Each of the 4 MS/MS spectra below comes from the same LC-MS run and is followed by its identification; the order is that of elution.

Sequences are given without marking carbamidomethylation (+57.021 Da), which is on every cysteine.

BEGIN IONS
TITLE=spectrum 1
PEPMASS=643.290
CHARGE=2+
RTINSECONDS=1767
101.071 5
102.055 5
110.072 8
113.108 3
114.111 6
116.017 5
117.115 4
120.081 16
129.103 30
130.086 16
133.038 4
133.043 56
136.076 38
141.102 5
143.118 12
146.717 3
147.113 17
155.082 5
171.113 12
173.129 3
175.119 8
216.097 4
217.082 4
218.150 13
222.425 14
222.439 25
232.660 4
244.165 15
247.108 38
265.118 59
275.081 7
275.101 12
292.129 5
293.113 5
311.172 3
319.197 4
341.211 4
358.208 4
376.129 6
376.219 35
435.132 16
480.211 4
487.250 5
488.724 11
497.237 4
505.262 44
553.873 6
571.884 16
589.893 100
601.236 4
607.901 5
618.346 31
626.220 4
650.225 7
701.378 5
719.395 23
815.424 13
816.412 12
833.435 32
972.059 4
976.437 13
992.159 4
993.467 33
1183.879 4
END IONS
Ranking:
1. EYCNTIEGTAK (confident)
Calculated monoisotopic mass: 1284.5656 Da; Bonds covered: 9 of 10
Fragment assignments:
265.118: a2
133.043: Imm-C(cam)
505.262: y5
136.076: Imm-Y
376.219: y4
993.467: y9
833.435: y8
618.346: y6
129.103: y1-H2O
719.395: y7
147.113: y1
435.132: b3-H2O
130.086: y1-NH3
218.150: y2
976.437: y9-NH3
815.424: y8-H2O
275.101: b2-H2O
816.412: y8-NH3
488.724: y9-NH3^2+
650.225: b5-H2O
275.081: internal CN
376.129: internal CNT
701.378: y7-H2O
487.250: y5-H2O
102.055: a1
293.113: b2
319.197: y3
497.237: y9^2+
216.097: internal NT
358.208: y4-H2O

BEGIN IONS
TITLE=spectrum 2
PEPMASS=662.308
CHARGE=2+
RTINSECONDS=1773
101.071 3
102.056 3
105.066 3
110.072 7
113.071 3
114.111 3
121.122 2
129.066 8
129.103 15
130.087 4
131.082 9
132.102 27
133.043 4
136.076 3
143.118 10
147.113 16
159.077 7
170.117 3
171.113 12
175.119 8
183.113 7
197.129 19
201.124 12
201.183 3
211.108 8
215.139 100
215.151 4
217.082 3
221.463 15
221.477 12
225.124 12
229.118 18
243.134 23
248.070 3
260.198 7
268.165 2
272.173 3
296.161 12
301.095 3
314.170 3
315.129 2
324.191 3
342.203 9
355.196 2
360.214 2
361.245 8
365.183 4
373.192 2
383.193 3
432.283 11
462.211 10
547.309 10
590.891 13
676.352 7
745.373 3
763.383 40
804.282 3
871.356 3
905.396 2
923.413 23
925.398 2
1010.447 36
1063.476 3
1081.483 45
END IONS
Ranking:
1. EIASCSEDATIK (confident)
Calculated monoisotopic mass: 1322.6024 Da; Bonds covered: 10 of 11
Fragment assignments:
215.139: a2
1081.483: y10
763.383: y7
1010.447: y9
923.413: y8
243.134: b2
147.113: y1
129.103: y1-H2O
296.161: b3-H2O
225.124: b2-H2O
432.283: y4
547.309: y5
462.211: y8^2+
131.082: internal AS-CO
361.245: y3
676.352: y6
159.077: internal AS
260.198: y2
130.087: y1-NH3
133.043: Imm-C(cam)
248.070: internal SC
383.193: b4-H2O
1063.476: y10-H2O
102.056: a1
217.082: internal SE
314.170: b3
745.373: y7-H2O
905.396: y8-H2O
373.192: y7-H2O^2+

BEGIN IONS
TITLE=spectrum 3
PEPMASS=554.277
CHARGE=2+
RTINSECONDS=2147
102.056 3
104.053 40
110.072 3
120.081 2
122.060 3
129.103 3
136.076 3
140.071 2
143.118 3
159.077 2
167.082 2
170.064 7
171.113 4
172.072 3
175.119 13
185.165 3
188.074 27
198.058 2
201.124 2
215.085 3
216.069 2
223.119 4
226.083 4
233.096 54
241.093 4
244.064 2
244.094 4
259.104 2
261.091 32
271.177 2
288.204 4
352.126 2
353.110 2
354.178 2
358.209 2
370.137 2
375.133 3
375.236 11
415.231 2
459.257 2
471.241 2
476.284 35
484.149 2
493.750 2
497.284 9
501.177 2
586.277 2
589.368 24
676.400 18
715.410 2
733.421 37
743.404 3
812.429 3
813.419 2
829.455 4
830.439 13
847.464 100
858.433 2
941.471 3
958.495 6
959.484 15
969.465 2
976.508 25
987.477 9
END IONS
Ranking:
1. MENGSITSIR (confident)
Calculated monoisotopic mass: 1106.5390 Da; Bonds covered: 9 of 9
Fragment assignments:
847.464: y8
233.096: a2
104.053: Imm-M
733.421: y7
476.284: y4
261.091: b2
976.508: y9
589.368: y5
676.400: y6
959.484: y9-NH3
175.119: y1
830.439: y8-NH3
375.236: y3
958.495: y9-H2O
288.204: y2
829.455: y8-H2O
226.083: internal EN-H2O
241.093: internal NGS-H2O
244.094: internal EN
172.072: internal NG
375.133: b3
102.056: Imm-E
459.257: y4-NH3
358.209: y3-NH3
501.177: b5-H2O
259.104: internal NGS
201.124: internal SI
271.177: y2-NH3
415.231: y8-H2O^2+
715.410: y7-H2O

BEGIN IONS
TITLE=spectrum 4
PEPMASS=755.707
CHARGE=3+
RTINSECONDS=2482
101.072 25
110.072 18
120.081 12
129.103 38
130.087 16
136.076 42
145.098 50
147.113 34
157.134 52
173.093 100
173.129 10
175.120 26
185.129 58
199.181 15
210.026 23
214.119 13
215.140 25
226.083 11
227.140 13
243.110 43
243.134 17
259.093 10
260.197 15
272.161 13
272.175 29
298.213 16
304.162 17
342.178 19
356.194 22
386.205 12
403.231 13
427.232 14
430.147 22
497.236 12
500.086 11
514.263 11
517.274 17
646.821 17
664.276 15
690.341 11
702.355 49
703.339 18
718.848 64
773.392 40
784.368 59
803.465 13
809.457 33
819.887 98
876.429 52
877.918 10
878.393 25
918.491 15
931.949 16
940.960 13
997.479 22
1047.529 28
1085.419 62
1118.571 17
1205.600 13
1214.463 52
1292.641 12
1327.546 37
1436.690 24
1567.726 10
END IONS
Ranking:
1. TAVNQLAMGSSSAEDEKNTALK (confident)
Calculated monoisotopic mass: 2264.0954 Da; Bonds covered: 16 of 21
Fragment assignments:
173.093: b2
819.887: y16^2+
718.848: y14^2+
784.368: y15^2+
185.129: internal LA
157.134: internal LA-CO
876.429: y17^2+
145.098: a2
243.110: internal NQ
129.103: y1-H2O
147.113: y1
1047.529: y9
101.072: Imm-Q
1436.690: y14
356.194: internal NQL
997.479: y19^2+
342.178: internal VNQ
1118.571: y10
646.821: y12^2+
931.949: y18-NH3^2+
130.087: y1-NH3
918.491: y8
260.197: y2
427.232: internal NQLA
214.119: internal VN
272.161: b3
1205.600: y11
803.465: y7
497.236: b5-NH3
386.205: b4
1292.641: y12
514.263: b5
690.341: y13^2+
1567.726: y15

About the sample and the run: Sample species: Homo sapiens. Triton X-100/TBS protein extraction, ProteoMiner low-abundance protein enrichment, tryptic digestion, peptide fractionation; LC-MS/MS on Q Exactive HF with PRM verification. The sample: material: kidney tissue; method: LC-MS/MS, Q Exactive HF. Peptide fragmentation: HCD.